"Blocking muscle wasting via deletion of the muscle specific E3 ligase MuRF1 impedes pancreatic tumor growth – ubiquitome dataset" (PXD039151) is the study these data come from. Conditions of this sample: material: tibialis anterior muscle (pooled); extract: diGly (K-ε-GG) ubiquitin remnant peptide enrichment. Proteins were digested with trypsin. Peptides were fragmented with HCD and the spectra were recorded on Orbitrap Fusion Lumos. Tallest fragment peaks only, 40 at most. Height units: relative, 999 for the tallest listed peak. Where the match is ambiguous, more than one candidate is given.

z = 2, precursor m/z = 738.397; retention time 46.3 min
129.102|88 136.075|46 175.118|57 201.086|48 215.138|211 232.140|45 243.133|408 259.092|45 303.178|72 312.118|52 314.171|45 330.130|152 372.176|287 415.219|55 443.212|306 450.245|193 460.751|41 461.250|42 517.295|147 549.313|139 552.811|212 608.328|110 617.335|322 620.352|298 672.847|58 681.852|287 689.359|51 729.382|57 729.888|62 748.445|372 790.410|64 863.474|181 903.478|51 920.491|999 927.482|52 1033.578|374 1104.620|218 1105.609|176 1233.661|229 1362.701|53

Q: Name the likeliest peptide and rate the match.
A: IEEALGDKAVFAGR (almost certain)

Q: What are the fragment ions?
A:
175.118: y1
201.086: EA internal
215.138: a2
232.140: y2
243.133: b2
259.092: EE internal
303.178: y3
312.118: EEA-H2O internal
314.171: EAL internal
330.130: EEA internal
372.176: b3
415.219: a4
443.212: b4
450.245: y4
460.751: y9++
461.250: y9++ isotope
517.295: y10++
549.313: y5
552.811: y11++
608.328: y12-H2O++
617.335: y12++
620.352: y6
672.847: y13-H2O++
681.852: y13++
729.382: precursor-H2O++
729.888: precursor-NH3++
748.445: y7
863.474: y8
903.478: y9-NH3
920.491: y9
927.482: b9
1033.578: y10
1104.620: y11
1233.661: y12
1362.701: y13

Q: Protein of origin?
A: Beta-enolase (Eno3, P21550), residues 413 to 426.